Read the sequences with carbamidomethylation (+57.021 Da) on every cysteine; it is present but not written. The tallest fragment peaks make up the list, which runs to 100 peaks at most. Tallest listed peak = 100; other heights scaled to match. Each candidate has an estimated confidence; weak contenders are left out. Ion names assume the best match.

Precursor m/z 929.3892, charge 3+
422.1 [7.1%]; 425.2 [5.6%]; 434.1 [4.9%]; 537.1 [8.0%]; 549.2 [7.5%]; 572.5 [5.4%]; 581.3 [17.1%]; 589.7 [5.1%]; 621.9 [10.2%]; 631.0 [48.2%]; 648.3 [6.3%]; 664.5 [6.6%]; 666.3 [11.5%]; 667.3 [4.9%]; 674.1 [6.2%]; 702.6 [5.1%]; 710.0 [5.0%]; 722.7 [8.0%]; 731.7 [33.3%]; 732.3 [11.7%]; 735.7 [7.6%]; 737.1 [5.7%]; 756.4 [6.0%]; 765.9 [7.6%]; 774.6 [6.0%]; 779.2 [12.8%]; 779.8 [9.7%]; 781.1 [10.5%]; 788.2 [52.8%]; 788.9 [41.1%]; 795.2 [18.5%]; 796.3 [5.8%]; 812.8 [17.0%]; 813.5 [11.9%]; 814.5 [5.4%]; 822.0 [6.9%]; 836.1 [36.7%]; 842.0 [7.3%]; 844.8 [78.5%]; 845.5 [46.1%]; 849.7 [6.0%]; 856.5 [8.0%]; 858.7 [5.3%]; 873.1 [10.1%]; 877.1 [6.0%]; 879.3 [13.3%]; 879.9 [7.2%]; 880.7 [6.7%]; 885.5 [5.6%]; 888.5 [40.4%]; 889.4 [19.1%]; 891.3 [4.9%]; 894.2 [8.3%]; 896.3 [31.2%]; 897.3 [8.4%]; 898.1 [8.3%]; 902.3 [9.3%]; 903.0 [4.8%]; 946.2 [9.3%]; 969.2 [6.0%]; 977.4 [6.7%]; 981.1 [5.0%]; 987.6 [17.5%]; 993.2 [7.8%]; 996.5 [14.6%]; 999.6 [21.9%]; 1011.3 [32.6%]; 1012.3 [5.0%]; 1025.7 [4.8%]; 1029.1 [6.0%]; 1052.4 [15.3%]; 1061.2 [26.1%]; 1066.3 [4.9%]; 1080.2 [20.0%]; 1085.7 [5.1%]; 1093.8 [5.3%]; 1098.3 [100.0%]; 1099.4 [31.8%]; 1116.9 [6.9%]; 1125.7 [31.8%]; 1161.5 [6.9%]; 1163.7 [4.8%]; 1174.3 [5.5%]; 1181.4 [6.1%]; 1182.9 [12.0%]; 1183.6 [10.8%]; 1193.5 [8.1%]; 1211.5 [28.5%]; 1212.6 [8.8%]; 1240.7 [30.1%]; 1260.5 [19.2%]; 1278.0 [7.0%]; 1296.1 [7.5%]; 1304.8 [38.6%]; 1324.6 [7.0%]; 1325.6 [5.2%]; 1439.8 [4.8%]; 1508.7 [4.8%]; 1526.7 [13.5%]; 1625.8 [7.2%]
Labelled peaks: y3 422.1; b5 425.2; y4 537.1; b12++ 581.3; b13-H2O++ 621.9; b13++ 631.0; y5-H2O 648.3; y5 666.3; y5 M+1 667.3; b15++ 731.7; b16-H2O++ 779.2; b16++ 788.2; y6 795.2; y6 M+1 796.3; y14++ 813.5; b17-H2O++ 836.1; b17++ 844.8; y7-NH3 or b18-H2O++ 879.3; b18++ 888.5; y7 896.3; y7 M+1 897.3; b19++ 946.2; b20-H2O++ 987.6; b20++ 996.5; y8 1011.3; y8 M+1 1012.3; b21-NH3++ or b21-H2O++ 1052.4; b21++ 1061.2; y9 1098.3; y9 M+1 1099.4; b22++ 1125.7; b12 1161.5; y21++ 1181.4; b23++ 1182.9; y10-H2O 1193.5; y10 1211.5; y10 M+1 1212.6; b24++ 1240.7; b13 1260.5; b25++ 1304.8; y11 1324.6; y11 M+1 1325.6; y13 1526.7; y14 1625.8
Peptide: RGGPGPGM[Oxidation]M[Oxidation]CGAVSDLLSDTEEDDKC (95%)
Formula: C108H176N32O46S4
Mass error: +5.7 ppm
Bonds covered: 14 of 25
Residues the ladder does not order: R1-G5, P6-A12, S14-D15

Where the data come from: Species listed for the study: Mus musculus and Rattus norvegicus. Recorded for this sample: material: brain membrane fraction; treatment: affinity purification with anti-CAC1E; method: Orbitrap Elite, CID top10. Proteolysis was carried out with trypsin. Which fragmentation method? CID. Low-resolution MS/MS; allow 0.5 m/z on fragment masses.